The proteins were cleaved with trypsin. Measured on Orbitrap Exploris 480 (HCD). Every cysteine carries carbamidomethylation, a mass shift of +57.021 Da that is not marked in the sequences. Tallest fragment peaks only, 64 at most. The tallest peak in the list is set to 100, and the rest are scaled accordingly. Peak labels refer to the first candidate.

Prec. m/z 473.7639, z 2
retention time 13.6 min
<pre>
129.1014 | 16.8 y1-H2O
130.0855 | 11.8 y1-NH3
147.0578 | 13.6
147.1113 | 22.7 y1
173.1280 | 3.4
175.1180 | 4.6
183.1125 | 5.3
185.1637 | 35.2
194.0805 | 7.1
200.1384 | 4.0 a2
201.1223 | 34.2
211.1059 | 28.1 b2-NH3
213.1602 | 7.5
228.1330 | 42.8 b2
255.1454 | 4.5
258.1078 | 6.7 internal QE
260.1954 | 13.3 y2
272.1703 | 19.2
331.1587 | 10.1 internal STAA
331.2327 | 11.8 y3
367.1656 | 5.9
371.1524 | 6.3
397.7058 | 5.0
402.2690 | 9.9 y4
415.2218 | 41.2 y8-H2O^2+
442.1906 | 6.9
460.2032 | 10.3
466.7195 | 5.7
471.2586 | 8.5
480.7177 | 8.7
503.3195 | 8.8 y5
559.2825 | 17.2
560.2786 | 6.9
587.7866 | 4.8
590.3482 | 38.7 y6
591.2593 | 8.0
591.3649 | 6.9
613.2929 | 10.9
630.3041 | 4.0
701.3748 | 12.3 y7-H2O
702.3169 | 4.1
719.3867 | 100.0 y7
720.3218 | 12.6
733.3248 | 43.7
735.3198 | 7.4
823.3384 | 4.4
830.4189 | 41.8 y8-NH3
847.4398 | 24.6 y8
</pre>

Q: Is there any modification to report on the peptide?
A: None.

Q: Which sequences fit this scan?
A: VQESTAALK, probability 99%

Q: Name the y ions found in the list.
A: y1, y2, y3, y4, y5, y6, y7 and y8.